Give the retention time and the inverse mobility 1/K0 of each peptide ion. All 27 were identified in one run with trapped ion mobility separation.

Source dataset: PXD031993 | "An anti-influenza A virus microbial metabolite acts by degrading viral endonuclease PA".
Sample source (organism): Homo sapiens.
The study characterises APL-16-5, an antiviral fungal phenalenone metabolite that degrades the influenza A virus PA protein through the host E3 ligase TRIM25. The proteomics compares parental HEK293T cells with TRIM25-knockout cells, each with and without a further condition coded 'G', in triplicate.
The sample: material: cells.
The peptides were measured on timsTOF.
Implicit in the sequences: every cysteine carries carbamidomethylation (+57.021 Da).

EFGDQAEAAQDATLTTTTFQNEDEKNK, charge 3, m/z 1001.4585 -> 1/K0 1.124, RT 42.6 min
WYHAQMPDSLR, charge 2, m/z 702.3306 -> 1/K0 0.988, RT 35.1 min
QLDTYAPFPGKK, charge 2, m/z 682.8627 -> 1/K0 1.003, RT 30.5 min
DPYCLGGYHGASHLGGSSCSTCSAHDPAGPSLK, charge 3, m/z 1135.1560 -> 1/K0 1.157, RT 30.1 min
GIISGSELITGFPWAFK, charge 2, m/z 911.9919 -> 1/K0 1.129, RT 87.0 min
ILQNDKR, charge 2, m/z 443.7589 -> 1/K0 0.824, RT 6.7 min
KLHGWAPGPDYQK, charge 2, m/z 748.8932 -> 1/K0 1.022, RT 17.4 min
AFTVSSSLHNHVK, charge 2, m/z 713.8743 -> 1/K0 1.039, RT 16.1 min
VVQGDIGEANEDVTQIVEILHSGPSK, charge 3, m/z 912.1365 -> 1/K0 1.102, RT 77.8 min
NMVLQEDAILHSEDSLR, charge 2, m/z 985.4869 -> 1/K0 1.212, RT 52.5 min
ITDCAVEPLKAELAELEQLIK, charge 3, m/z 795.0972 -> 1/K0 0.947, RT 88.8 min
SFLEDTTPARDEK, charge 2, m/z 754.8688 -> 1/K0 1.036, RT 22.7 min
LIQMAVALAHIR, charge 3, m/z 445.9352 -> 1/K0 0.804, RT 58.4 min
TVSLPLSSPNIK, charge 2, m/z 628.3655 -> 1/K0 0.943, RT 47.9 min
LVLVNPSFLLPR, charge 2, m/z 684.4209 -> 1/K0 0.992, RT 81.9 min
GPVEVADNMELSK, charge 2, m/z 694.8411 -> 1/K0 0.999, RT 36.1 min
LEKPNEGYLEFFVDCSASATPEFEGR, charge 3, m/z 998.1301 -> 1/K0 1.029, RT 74.7 min
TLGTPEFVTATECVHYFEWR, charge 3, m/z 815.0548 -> 1/K0 0.969, RT 72.7 min
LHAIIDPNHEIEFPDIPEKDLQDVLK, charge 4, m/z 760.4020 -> 1/K0 1.021, RT 72.9 min
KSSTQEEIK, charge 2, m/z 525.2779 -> 1/K0 0.867, RT 6.4 min
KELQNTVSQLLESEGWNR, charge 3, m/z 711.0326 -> 1/K0 0.965, RT 62.2 min
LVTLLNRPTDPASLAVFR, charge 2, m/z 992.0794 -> 1/K0 1.227, RT 67.9 min
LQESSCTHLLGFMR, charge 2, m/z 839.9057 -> 1/K0 1.120, RT 47.0 min
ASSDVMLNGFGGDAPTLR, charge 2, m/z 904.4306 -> 1/K0 1.115, RT 55.2 min
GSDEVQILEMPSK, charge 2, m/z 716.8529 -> 1/K0 0.988, RT 46.8 min
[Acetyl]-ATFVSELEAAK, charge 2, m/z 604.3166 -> 1/K0 0.922, RT 78.0 min
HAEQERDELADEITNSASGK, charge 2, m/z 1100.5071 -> 1/K0 1.219, RT 26.4 min